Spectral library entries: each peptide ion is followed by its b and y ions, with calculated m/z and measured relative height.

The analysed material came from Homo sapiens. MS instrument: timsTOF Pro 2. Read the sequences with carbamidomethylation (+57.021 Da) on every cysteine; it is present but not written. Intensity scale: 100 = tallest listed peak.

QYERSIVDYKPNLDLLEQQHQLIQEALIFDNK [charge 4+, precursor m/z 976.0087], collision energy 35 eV
523.251	100	y4+
861.428	88	b14++
977.505	81	y16++
991.484	23	b8+
1103.063	43	b18++
1190.642	49	y10+
1282.643	29	b10+
1310.193	37	y22++

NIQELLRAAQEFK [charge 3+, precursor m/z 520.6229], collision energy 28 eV
294.181	27	y2+
423.224	46	y3+
425.233	43	y7++
481.775	34	y8++
538.317	34	y9++
551.282	35	y4+
602.838	48	y10++
622.320	20	y5+
666.867	100	y11++
693.357	38	y6+
723.409	38	y12++
1075.626	10	y9+
1204.668	37	y10+

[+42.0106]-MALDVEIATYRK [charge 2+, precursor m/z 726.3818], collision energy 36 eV
466.277	86	y3+
567.325	91	y4+
572.275	100	b5+
638.362	44	y5+
701.317	65	b6+
751.446	39	y6+
880.489	59	y7+

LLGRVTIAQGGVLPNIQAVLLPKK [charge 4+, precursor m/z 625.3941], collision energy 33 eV
227.175	11	b2+
270.187	8	b5++
275.208	5	y2+
284.197	12	b3+
320.711	24	b6++
349.252	12	y6++
372.261	66	y3+
377.253	17	b7++
384.771	11	y7++
412.771	13	b8++
440.298	6	b4+
448.800	9	y8++
476.801	15	b9++
485.345	5	y4+
505.311	17	b10++
505.342	10	y9++
533.822	16	b11++
539.366	8	b5+
562.364	7	y10++
583.356	15	b12++
598.429	34	y5+
610.890	100	y11++
639.898	8	b13++
640.414	36	b6+
667.432	38	y12++
688.425	5	b14++
697.497	37	y6+
716.966	9	y13++
745.446	7	b15++
745.477	7	y14++
753.498	51	b7+
768.534	42	y7+
773.988	25	y15++
801.988	8	b16++
824.535	83	b8+
838.017	13	y16++
873.535	5	y17++
896.593	45	y8+
901.536	12	b18++
951.070	6	b19++
952.594	6	b9+
980.601	5	y19++
1007.612	3	b20++
1009.615	6	b10+
1009.677	13	y9+
1066.637	18	b11+
1123.720	10	y10+
1136.697	6	y22++
1165.705	10	b12+
1176.728	1	b23++
1220.772	28	y11+
1278.789	10	b13+
1333.857	11	y12+
1546.968	3	y15+

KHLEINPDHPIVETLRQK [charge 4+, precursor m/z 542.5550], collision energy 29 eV
216.140	5	y3++
254.648	14	b4++
266.161	27	b2+
272.682	15	y4++
275.171	7	y2+
311.190	11	b5++
323.206	12	y5++
368.211	28	b6++
379.245	10	b3+
387.727	10	y6++
416.737	7	b7++
431.272	28	y3+
437.261	24	y7++
474.251	19	b8++
493.803	14	y8++
508.288	58	b4+
542.330	100	y9++
542.780	28	b9++
544.357	35	y4+
591.307	8	b10++
610.859	60	y10++
621.372	42	b5+
645.404	49	y5+
647.849	23	b11++
668.373	22	y11++
697.383	18	b12++
716.899	80	y12++
735.415	30	b6+
761.904	8	b13++
773.920	36	y13++
774.447	62	y6+
812.428	12	b14++
830.462	28	y14++
832.468	3	b7+
873.515	41	y7+
894.984	28	y15++
947.495	68	b8+
951.526	8	y16++
986.599	20	y8+
1083.652	44	y9+
1084.553	8	b9+
1220.711	7	y10+
1335.738	2	y11+
1432.791	5	y12+

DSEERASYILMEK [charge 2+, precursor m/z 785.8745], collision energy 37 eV
276.155	99	y2+
407.196	58	y3+
520.280	56	y4+
617.253	43	b5+
775.322	100	b7+
938.385	68	b8+
1051.469	68	b9+
1164.553	62	b10+
1295.594	69	b11+
1368.683	15	y11+

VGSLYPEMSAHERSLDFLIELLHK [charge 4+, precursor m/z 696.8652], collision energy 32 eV
244.129	30	b3+
284.172	70	y2+
357.213	91	b4+
397.256	27	y3+
520.277	100	b5+
639.382	75	y5+
752.466	50	y6+
806.956	100	y13++
875.486	74	y14++
960.451	87	b17++
1012.619	30	y8+
1020.041	52	y17++
1084.562	65	y18++
1127.646	92	y9+
1133.089	51	y19++
1214.620	34	y20++
1327.762	40	y11+

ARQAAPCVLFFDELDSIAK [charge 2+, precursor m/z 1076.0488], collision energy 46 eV
418.266	35	y4+
498.278	63	b5+
533.293	94	y5+
775.420	100	y7+
854.430	64	b8+
890.447	34	y8+
967.514	12	b9+
1037.515	31	y9+
1261.651	58	b11+
1297.667	39	y11+

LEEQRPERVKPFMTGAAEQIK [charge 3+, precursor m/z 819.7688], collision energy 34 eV
372.177	74	b3+
388.255	84	y3+
517.298	56	y4+
569.304	100	b9++
656.336	98	b5+
681.878	73	b11++
710.387	83	y13++
716.394	85	y7+
820.932	30	b13++
882.432	82	b7+
901.485	59	y16++
1035.526	73	b18++
1099.555	80	b19++
1156.097	63	b20++

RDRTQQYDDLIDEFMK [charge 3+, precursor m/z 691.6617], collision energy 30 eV
265.146	76	b4++
425.222	77	y3+
532.249	59	b8++
554.264	54	y4+
589.763	100	b9++
646.305	31	b10++
760.360	85	b12++
824.882	63	b13++
895.459	36	y7+
898.416	85	b14++
963.936	73	b15++
1010.486	32	y8+
1125.513	60	y9+

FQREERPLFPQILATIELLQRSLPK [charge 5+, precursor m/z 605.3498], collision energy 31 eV
244.166	37	y2+
421.266	60	y7++
444.282	25	y4+
472.241	65	b7++
528.783	39	b8++
542.330	45	y9++
600.383	19	y5+
602.317	65	b9++
649.396	62	y11++
650.844	49	b10++
684.914	100	y12++
714.873	75	b11++
728.441	45	y6+
741.456	33	y13++
771.415	13	b12++
827.957	48	b13++
841.525	15	y7+
910.554	60	y16++
954.609	19	y8+
1040.630	51	y18++
1083.652	46	y9+
1368.821	47	y12+

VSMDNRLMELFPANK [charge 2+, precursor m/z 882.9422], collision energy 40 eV
261.156	40	y2+
429.246	45	y4+
433.175	43	b4+
576.314	50	y5+
689.398	74	y6+
703.319	60	b6+
816.403	100	b7+
947.444	48	b8+
1076.486	51	b9+
1189.570	40	b10+
1336.639	50	b11+
1504.729	34	b13+